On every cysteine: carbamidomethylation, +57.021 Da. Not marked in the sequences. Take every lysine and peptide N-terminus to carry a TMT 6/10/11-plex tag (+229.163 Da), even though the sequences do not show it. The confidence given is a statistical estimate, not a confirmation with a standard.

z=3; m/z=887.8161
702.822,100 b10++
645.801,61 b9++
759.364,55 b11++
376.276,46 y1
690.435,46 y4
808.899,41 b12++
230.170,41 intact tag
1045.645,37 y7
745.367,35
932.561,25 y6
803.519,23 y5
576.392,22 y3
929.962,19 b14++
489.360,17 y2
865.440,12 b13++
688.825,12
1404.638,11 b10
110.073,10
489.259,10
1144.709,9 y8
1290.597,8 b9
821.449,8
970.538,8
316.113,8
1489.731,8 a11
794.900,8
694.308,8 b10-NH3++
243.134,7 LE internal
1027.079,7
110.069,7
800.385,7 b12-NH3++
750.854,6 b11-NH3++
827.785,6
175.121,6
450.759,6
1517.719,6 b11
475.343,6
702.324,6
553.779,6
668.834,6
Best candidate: GREENISCDNLVLEINSLK
Confidence in the match: 99%
Modified residues: only the fixed ones | Elemental formula: C107[13C]8H195N29[15N]2O38S | Theoretical neutral mass: 2660.4209 Da | Mass error: +2.1 ppm | Share of listed intensity explained: 80% | Bonds covered: 10 of 18 | From protein: Translation initiation factor eIF2B subunit epsilon (Eif2b5, Q64350) | Observed mass: 2660.426 Da | Order taken from the database: G1-D9

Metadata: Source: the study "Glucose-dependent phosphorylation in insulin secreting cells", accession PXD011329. Source species: Rattus norvegicus. Sample details: strain: INS-1E; material: cell lysate; medium: Krebs-Ringer bicarbonate HEPES buffer; extract: TiO2 phosphopeptide-enriched; multiplexed conditions: high glucose 16.7 mM and low glucose 2.5 mM at 5, 30 and 60 min. Protein digestion was performed with trypsin. Instrument of acquisition: LTQ Orbitrap Elite.